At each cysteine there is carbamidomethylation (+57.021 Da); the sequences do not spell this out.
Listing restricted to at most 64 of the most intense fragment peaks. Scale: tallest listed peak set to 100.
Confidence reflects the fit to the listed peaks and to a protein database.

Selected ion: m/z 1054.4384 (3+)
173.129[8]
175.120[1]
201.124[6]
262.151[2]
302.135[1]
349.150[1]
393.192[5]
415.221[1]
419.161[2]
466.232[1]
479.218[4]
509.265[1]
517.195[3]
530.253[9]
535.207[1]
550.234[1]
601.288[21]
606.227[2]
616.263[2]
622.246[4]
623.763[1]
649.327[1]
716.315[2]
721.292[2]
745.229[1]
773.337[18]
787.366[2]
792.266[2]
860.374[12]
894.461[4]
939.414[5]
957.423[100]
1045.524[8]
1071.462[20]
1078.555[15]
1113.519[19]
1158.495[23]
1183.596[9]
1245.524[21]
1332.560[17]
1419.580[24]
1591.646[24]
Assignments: 175.120 is y(1) +R, 262.151 is y(2) +S, 393.192 is y(3) +M, 530.253 is y(4) +H, 601.288 is y(5) +A, 716.315 is y(6) +D, 773.337 is y(7) +G, 860.374 is y(8) +S, 957.423 is y(9) +P, 479.218 is y(9)²⁺, 1071.462 is y(10) +N, 1158.495 is y(11) +S, 1245.524 is y(12) +S, 1332.560 is y(13) +S, 1419.580 is y(14) +S, 1591.646 is y(16) +GD, 201.124 is b(2) +SL, 415.221 is b(4) +VD, 649.327 is b(6) +SF, 939.414 is y(9)-H2O, 173.129 is a(2), 302.135 is int. VDS, 349.150 is int. FSN, 535.207 is int. FEEE
Candidates, best first:
1) SLVDSFSNAFEEEDGDSSSSNPSGDAHMSR - 0.99
Calculated mass: 3160.2800 Da; Bonds covered: 18 of 29; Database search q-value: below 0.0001; Species: Toxoplasma gondii; Stretches of unproven order: S1-L2, V3-D4, S5-F6, S7-D14, G15-D16

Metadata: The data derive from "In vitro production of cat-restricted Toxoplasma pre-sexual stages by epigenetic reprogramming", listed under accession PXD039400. Species listed for the study: Homo sapiens and Toxoplasma gondii RH. Conditions of this sample: strain: RH AP2XII-1 mAID / AP2XI-2 mAID; material: infected human foreskin fibroblast cells; genotype: AP2XII-1 and AP2XI-2 conditional double knockdown (auxin-inducible degron); treatment: indole-3-acetic acid (AP2 depletion); time: 48 h; medium: DMEM with 10% fetal bovine serum. Digestion enzyme: trypsin. The measurements were made on Q Exactive HF.